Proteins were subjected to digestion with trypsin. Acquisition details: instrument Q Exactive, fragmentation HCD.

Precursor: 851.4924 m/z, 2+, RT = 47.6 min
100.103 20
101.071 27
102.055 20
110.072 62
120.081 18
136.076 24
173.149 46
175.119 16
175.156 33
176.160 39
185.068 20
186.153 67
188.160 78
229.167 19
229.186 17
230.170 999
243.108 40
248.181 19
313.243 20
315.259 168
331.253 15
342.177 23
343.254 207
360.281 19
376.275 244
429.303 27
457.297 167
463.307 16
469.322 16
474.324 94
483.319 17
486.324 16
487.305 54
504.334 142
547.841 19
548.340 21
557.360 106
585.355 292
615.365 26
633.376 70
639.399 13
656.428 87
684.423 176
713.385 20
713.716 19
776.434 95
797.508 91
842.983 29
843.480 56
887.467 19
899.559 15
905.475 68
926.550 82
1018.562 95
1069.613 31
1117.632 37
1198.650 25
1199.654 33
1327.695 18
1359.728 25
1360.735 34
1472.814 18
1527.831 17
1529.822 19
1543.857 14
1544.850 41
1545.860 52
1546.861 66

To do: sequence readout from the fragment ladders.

Precursor m/z = 851.4924, charge = 2+, neutral mass = 1700.970 Da.

Start at 19.018 (water plus a proton) and follow the y series from the C-terminus:
y1 376.275: +357.257 = K(+229.16)
y2 504.334: +128.059 = Q
y3 633.376: +129.042 = E
y4 776.434: +143.058 = E(+14.02)
y5 905.475: +129.041 = E
y6 1018.562: +113.087 = L/I
y7 1117.632: +99.070 = V
y9 1359.728: +242.096 = possibly N + Q (order not shown)
Subtracting the last y ion from MH+: 342.25 = L/I with the terminal +229.16

Stepping through the b ions from the N-terminus, beginning from a proton (1.007):
b1 343.254: +342.247 = L/I with the terminal +229.16
b2 457.297: +114.043 = N
b3 585.355: +128.058 = Q
b4 684.423: +99.068 = V
b5 797.508: +113.085 = L/I
b6 926.550: +129.042 = E
b7 1069.613: +143.063 = E(+14.02)
b8 1198.650: +129.037 = E
Step from the final b ion to the whole peptide (MH+ - H2O): 485.32 = possibly K(+229.16) + Q (order not shown)

The peptide matched here is [+229.1629]-LNQVLEE[+14.0157]EQK[+229.1629]; its mass is calculated as 1700.971 Da. Note that the steps do not separate L from I.

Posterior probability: 90%
What each peak is: 230.170 is cleaved tag, 585.355 is b3, 376.275 is y1, 343.254 is b1, 684.423 is b4, 315.259 is a1, 457.297 is b2, 504.334 is y2, 557.360 is a3, 776.434 is y4, 1018.562 is y6, 797.508 is b5, 656.428 is a4, 926.550 is b6, 633.376 is y3, 905.475 is y5, 843.480 is precursor-NH3++ isotope, 487.305 is y2-NH3, 243.108 is internal NQ, 1117.632 is y7, 1360.735 is y9 isotope, 1199.654 is b8 isotope, 1069.613 is b7, 842.983 is precursor-NH3++, 429.303 is a2, 101.071 is Imm-Q, 615.365 is y3-H2O, 1359.728 is y9, 1198.650 is b8, 342.177 is internal NQV, 102.055 is Imm-E, 887.467 is y5-H2O, 486.324 is y2-H2O